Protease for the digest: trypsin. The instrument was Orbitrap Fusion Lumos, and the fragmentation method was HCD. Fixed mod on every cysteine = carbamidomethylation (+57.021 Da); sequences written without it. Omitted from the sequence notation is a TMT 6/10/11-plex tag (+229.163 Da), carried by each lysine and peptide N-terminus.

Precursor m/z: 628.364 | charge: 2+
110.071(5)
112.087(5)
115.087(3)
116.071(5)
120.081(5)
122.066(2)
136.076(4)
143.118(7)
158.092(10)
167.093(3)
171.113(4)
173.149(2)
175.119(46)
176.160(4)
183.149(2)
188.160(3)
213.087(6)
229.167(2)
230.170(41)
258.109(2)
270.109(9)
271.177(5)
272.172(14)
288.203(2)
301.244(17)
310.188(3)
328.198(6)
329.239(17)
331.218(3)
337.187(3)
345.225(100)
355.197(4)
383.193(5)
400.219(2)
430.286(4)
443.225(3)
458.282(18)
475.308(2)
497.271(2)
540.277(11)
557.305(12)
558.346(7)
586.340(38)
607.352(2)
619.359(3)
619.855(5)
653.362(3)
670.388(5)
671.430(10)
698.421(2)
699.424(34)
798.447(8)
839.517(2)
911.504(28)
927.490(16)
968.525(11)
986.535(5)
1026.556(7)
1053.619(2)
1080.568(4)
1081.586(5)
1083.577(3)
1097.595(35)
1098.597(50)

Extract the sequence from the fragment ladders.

The precursor at m/z 628.364 with charge 2+ has a neutral mass of 1254.713 Da.

With water plus a proton (19.018) as the starting point, the y ladder from the C-terminus reads:
y1 175.119: +156.101 = R
y2 288.203: +113.084 = L/I
y3 345.225: +57.022 = G
y5 557.305: +212.080 = a gap that may be D + P (this step gives no order)
y6 670.388: +113.083 = L/I
y7 798.447: +128.059 = Q
y8 927.490: +129.043 = E
From: last y ion; to: whole peptide (MH+); difference: 328.23 = V with the terminal +229.16

b ions: N-terminus first, starting mass one proton (1.007):
b1 329.239: +328.232 = V with the terminal +229.16
b2 458.282: +129.043 = E
b3 586.340: +128.058 = Q
b4 699.424: +113.084 = L/I
b6 911.504: +212.080 = a gap that may be D + P (this step gives no order)
b7 968.525: +57.021 = G
Spacing between the final b ion and MH+ minus water: 269.19 = a gap that may be L/I + R (this step gives no order)

Together the steps give VEQL<gap 212.080>GLR, with each open stretch written as its mass. Mass does not tell L from I, so L stands for either.

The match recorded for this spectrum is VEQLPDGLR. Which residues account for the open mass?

212.080: PD, 212.080 by calculation
Whole peptide: calculated 1254.713 Da, measured 1254.713.

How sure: very high, 99%
Fragment assignments: 112.087: imm(R-NH3), 143.118: int. GL-CO, 158.092: y(1)-NH3, 171.113: int. GL, 175.119: y(1), 213.087: int. PD, 230.170: cleaved tag, 258.109: int. EQ, 270.109: int. PDG, 271.177: y(2)-NH3, 288.203: y(2), 301.244: a(1), 328.198: y(3)-NH3, 329.239: b(1), 345.225: y(3), 383.193: int. LPDG, 430.286: a(2), 443.225: y(4)-NH3, 458.282: b(2), 540.277: y(5)-NH3, 557.305: y(5), 558.346: a(3), 586.340: b(3), 619.359: p-H2O^2+, 619.855: p-NH3^2+, 653.362: y(6)-NH3, 670.388: y(6), 671.430: a(4), 699.424: b(4), 798.447: y(7), 911.504: b(6), 927.490: y(8), 968.525: b(7)